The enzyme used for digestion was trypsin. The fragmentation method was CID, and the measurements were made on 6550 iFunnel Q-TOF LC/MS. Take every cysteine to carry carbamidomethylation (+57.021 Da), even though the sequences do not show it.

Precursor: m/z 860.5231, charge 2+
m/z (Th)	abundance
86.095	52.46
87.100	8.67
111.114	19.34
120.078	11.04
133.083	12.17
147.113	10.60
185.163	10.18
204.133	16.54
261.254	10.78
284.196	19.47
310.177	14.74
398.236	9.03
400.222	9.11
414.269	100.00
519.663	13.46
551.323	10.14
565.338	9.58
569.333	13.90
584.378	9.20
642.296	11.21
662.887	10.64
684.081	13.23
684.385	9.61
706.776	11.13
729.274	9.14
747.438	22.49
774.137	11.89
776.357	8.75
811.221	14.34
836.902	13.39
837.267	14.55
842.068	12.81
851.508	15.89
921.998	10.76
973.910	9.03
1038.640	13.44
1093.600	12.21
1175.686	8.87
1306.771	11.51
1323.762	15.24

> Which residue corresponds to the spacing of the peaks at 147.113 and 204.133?
The peaks are 57.020 apart, matching glycine (G) with residue mass 57.021.

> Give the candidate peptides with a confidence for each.
1) ILGLGDLGVQGIGIPIGK (prob. 0.99)

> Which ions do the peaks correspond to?
147.113 = y_1, 204.133 = y_2, 414.269 = y_4, 584.378 = y_6, 1038.640 = y_11, 1323.762 = y_14, 747.438 = y_16^2, 284.196 = b_3, 569.333 = b_6, 1306.771 = b_14, 551.323 = b_6-18, 1175.686 = b_13-18, 851.508 = precursor-18^2, 86.095 = Imm-L/I

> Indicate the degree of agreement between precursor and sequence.
m/z calculated: 860.5220. Resulting error: +1.3 ppm.

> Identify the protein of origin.
Malic enzyme (L484_006551, W9SLQ6, Morus notabilis), residues 183 to 200; number of other genes with the same peptide: 1.

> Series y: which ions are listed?
y1, y2, y4, y6, y11, y14 and y16.